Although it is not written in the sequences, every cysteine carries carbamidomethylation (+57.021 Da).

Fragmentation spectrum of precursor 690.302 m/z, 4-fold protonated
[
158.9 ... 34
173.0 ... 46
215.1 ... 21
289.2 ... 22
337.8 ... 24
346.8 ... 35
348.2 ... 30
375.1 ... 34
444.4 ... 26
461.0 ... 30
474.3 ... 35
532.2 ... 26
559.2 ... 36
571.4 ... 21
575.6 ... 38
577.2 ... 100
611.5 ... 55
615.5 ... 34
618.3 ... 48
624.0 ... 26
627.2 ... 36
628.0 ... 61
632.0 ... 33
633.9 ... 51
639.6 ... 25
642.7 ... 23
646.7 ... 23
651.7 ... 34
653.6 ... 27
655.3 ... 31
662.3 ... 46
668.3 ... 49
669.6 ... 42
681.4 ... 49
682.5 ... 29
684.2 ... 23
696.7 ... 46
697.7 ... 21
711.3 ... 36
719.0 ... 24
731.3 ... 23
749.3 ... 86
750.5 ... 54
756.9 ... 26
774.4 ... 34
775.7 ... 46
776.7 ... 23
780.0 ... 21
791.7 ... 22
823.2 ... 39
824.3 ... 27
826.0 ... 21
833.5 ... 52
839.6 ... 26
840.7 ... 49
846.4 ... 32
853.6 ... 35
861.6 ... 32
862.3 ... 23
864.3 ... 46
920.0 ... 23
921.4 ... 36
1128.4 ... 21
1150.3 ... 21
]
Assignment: SALEDK(+8)ER(+10)DEDDEDGDGDGDGATGK(+8)K(+8)
Confidence: secure
Competing matches: n/a
Mods: a heavy SILAC label on K6, a heavy SILAC label on R8, a heavy SILAC label on K25 and a heavy SILAC label on K26; Molecular formula: C81[13C]24H166N22[15N]10O53; Theoretical neutral mass: 2757.1787 Da; Source protein: Methionine aminopeptidase 2 (METAP2, P50579); Residues: 74-99; Stretches of unproven order: S1-A2, L3-R8, D9-D12, G21-T23, G24-K26
Fragment assignments: [(158.9, "b2"), (289.2, "y6 2+"), (346.8, "y7 2+"), (348.2, "y3"), (474.3, "b8 2+"), (577.2, "y6"), (711.3, "b12 2+"), (731.3, "y8-H2O"), (749.3, "y8"), (750.5, "y8 iso1"), (775.7, "b13 2+"), (833.5, "b14 2+"), (862.3, "b15 2+"), (864.3, "y9"), (921.4, "y10")]

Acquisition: Sample source (organism): Homo sapiens. Spectra were acquired on Orbitrap Fusion. Fragment masses are of low resolution, good to about 0.5 m/z.